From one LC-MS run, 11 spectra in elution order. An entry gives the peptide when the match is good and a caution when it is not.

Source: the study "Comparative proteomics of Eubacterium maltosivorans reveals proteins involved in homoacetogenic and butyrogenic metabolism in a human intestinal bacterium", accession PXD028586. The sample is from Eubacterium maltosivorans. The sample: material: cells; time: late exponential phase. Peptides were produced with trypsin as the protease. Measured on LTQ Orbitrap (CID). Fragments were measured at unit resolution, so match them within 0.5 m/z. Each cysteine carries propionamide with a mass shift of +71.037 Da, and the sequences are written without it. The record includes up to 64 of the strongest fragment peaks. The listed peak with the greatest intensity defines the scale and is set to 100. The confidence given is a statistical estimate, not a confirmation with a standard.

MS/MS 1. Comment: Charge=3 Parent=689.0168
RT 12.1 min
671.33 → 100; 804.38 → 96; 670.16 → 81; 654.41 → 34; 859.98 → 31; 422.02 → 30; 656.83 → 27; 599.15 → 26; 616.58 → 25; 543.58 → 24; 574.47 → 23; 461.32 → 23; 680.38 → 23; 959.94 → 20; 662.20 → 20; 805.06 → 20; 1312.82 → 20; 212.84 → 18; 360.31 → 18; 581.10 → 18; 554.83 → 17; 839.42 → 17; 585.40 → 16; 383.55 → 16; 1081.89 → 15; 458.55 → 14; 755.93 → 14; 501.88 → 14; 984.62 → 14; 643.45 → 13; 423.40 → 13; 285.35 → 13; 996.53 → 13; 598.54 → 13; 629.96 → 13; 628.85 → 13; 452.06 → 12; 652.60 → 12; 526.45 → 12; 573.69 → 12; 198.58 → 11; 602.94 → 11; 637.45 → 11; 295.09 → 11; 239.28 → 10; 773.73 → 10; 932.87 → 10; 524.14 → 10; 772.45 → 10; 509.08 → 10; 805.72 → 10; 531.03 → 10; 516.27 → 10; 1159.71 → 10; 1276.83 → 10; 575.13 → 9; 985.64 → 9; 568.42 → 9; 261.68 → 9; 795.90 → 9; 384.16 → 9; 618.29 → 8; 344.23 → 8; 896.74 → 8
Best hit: SNKQPAQPETPDPAKEAEK (0.50)
Assigned peaks: 772.45: y7, 984.62: y9, 543.58: y10^2, 755.93: y14^2, 804.38: y15^2, 932.87: y17^2, 859.98: b16^2, 959.94: b18^2, 985.64: y9 M+1

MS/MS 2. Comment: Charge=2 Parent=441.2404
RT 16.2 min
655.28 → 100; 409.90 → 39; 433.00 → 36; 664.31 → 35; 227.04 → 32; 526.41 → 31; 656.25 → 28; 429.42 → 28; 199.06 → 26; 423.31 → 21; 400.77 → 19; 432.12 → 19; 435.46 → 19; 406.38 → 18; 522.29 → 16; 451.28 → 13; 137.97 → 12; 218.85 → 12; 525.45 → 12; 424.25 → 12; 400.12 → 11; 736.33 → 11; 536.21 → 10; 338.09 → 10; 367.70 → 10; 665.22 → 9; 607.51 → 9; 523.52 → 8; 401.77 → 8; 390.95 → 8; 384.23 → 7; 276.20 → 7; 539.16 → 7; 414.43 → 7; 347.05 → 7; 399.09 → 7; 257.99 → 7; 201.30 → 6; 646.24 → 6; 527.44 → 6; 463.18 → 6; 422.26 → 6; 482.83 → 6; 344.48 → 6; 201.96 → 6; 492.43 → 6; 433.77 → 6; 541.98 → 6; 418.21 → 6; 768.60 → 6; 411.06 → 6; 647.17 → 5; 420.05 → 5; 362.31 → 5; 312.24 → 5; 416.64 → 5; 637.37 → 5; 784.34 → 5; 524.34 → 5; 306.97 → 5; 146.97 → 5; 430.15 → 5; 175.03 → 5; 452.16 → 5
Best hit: IIESTYR (0.65)
Assigned peaks: 175.03: y1, 526.41: y4, 655.28: y5, 227.04: b2, 199.06: a2, 338.09: y2 or b3-H2O, 432.12: parent-H2O^2, 433.00: parent-NH3^2, 527.44: y4 M+1, 656.25: y5 M+1

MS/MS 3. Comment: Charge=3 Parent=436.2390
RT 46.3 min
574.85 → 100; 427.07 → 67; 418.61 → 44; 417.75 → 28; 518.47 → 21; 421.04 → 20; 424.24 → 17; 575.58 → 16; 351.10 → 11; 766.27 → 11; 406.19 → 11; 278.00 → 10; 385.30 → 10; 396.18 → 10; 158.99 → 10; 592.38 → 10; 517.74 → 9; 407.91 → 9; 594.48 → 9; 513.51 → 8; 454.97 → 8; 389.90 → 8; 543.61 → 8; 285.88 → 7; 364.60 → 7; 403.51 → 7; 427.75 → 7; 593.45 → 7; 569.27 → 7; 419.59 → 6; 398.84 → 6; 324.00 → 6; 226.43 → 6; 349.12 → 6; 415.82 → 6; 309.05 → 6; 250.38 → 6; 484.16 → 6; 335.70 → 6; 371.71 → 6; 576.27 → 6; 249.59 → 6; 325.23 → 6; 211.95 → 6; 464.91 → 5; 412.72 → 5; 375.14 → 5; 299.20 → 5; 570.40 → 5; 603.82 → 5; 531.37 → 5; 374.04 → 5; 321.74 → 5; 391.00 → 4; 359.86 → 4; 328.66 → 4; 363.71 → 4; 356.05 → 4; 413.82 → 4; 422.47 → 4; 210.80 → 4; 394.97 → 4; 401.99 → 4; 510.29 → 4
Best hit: none found

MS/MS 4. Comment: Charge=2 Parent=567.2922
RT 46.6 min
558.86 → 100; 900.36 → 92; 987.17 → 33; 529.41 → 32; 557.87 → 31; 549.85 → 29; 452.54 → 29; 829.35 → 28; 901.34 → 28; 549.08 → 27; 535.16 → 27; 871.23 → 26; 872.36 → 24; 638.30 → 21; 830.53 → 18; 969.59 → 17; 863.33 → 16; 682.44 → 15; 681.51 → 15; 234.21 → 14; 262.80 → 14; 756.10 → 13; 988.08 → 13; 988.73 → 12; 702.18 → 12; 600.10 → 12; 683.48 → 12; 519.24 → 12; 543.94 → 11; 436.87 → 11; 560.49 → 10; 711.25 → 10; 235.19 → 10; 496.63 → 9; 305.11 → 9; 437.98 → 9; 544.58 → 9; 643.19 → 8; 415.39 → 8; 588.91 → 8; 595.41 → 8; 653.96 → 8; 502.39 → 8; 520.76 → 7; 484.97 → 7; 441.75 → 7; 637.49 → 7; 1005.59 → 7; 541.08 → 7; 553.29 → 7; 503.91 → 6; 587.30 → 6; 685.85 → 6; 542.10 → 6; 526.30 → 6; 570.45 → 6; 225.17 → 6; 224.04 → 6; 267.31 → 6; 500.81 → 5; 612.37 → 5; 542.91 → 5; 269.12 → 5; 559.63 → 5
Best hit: NRYTFFASK (0.70)
Assigned peaks: 234.21: y2, 305.11: y3, 863.33: y7, 535.16: b4, 829.35: b6, 900.36: b7, 987.17: b8, 682.44: b5 or y6-H2O, 557.87: parent-H2O^2, 830.53: b6 M+1, 901.34: b7 M+1, 988.08: b8 M+1

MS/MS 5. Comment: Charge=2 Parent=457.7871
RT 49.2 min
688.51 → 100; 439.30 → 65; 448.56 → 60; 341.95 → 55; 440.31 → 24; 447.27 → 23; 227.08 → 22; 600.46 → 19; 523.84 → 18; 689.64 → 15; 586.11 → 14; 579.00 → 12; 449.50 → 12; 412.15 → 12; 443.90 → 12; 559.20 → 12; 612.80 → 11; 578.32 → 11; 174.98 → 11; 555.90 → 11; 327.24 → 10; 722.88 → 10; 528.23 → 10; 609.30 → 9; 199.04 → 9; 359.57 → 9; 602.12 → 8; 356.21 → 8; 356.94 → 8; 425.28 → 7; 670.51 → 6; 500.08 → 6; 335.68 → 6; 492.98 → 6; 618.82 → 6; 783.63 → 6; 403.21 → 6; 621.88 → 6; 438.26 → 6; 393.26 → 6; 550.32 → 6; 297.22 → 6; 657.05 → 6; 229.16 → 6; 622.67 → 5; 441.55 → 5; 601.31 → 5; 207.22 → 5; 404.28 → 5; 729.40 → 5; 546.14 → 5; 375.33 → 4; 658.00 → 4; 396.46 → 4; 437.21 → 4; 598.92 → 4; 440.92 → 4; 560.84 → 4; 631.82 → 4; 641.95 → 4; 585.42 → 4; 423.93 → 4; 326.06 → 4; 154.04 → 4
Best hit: ILETVALR (0.45)
Assigned peaks: 174.98: y1, 559.20: y5, 688.51: y6, 227.08: b2, 356.21: b3, 609.30: b6-H2O, 199.04: a2, 528.23: a5, 448.56: parent-H2O^2, 689.64: y6 M+1

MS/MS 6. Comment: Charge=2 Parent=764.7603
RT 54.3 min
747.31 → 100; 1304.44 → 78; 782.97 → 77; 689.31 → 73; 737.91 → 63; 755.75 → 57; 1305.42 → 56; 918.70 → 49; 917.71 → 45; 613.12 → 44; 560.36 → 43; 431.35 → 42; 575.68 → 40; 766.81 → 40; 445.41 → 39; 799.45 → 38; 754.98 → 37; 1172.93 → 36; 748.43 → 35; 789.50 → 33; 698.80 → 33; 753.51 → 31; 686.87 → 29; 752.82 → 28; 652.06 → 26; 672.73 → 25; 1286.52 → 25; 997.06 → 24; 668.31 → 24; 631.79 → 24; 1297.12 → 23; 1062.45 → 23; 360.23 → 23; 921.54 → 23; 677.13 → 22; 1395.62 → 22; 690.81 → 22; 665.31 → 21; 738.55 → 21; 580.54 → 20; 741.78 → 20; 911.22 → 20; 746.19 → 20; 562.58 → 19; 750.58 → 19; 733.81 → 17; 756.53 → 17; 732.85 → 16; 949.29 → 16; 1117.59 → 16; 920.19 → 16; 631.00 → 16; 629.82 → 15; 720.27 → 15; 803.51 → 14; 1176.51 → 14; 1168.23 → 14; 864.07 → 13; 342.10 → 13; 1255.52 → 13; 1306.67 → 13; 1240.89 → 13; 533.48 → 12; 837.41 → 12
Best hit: no peptide assigned

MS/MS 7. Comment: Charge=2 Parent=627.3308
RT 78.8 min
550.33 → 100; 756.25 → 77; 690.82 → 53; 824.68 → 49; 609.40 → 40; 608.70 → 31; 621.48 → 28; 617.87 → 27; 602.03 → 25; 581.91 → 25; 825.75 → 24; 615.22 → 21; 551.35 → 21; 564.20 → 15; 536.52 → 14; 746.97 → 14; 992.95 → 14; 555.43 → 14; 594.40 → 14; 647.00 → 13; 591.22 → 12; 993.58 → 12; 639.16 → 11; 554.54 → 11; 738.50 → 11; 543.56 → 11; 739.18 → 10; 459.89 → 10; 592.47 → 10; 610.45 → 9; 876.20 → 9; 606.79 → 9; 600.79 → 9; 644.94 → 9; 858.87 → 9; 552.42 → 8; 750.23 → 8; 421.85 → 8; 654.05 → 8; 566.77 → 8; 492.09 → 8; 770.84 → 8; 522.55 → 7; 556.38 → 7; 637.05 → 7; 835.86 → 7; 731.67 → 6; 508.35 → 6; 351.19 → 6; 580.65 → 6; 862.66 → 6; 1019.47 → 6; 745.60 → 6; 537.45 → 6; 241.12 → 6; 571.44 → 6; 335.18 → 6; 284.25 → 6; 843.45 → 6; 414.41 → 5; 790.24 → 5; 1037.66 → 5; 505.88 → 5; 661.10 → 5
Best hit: none found

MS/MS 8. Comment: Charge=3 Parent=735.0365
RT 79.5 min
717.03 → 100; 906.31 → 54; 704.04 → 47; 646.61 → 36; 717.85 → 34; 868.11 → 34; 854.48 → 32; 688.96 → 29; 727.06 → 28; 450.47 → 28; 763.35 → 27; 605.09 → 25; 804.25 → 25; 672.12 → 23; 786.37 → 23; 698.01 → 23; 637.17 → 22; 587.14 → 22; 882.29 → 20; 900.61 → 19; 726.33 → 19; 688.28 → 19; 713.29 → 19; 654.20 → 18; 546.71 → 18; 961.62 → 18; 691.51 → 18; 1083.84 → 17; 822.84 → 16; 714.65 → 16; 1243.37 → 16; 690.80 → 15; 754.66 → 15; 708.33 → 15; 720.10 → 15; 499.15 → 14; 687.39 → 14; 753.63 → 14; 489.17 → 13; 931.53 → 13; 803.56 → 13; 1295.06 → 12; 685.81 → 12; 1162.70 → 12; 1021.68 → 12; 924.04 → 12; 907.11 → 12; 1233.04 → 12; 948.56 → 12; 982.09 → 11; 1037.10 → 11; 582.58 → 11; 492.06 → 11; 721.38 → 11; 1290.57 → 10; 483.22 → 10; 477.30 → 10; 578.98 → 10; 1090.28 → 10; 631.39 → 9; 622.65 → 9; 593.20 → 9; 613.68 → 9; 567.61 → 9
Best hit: not identified

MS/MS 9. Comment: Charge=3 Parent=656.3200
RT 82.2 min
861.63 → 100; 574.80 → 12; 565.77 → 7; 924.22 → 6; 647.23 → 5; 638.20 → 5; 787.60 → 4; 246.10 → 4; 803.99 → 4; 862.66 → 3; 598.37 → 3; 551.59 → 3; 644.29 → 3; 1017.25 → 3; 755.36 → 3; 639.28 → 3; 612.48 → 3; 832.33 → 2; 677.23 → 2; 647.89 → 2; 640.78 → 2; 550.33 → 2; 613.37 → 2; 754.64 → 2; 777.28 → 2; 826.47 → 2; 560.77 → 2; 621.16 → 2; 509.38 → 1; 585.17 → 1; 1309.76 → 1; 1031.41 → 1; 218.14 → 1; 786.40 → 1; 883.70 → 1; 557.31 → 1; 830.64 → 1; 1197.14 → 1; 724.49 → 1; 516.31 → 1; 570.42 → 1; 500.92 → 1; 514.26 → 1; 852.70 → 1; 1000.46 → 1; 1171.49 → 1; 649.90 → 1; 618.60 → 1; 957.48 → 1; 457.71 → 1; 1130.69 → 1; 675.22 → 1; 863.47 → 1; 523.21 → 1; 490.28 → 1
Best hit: CAPDEAGDIVEKAAHLTR (0.25)
Assigned peaks: 755.36: y14^2, 861.63: y16^2, 574.80: y16^3, 246.10: b2, 803.99: y15-H2O^2

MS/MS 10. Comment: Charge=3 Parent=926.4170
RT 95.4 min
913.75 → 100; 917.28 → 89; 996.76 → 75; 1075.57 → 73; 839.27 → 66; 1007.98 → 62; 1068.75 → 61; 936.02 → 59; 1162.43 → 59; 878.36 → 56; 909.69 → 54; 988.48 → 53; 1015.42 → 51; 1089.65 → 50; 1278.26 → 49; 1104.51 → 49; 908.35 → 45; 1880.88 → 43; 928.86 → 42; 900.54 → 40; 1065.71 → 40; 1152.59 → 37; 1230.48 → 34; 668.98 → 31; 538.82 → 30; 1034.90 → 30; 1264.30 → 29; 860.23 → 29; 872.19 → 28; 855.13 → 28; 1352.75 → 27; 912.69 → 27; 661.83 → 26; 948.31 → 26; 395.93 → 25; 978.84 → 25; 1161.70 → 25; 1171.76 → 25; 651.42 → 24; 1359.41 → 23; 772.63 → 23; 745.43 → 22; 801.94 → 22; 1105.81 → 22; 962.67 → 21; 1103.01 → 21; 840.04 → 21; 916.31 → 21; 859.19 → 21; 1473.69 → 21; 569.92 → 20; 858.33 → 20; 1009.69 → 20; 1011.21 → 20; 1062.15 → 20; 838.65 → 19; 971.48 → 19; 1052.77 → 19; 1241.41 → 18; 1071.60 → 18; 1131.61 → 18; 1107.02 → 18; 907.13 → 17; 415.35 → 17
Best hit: none found

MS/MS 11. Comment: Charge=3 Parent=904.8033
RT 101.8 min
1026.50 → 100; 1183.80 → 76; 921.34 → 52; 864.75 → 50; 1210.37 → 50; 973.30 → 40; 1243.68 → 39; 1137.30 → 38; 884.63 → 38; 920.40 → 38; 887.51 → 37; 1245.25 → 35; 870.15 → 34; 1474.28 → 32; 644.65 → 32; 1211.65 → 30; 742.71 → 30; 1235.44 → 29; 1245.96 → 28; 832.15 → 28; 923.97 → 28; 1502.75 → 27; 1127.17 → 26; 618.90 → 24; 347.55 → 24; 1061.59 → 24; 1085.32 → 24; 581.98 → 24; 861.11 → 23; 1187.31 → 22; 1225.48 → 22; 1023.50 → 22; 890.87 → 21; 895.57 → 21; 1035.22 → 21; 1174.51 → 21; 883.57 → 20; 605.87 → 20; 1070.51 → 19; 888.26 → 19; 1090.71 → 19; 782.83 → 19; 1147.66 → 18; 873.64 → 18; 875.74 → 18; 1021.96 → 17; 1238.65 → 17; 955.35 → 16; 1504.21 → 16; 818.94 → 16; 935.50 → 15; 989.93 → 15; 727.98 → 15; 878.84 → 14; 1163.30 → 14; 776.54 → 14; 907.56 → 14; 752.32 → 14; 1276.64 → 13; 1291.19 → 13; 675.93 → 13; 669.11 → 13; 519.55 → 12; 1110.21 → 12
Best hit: IIAEYQTHEGDTGSPEVQIAILTAR (0.80)
Assigned peaks: 347.55: y3, 644.65: y6, 1243.68: y23^2, 1502.75: b14, 752.32: b14^2, 864.75: b16^2, 1035.22: b19^2, 1070.51: b20^2, 1127.17: b21^2, 1183.80: b22^2, 669.11: y13-H2O^2, 1225.48: b23-H2O^2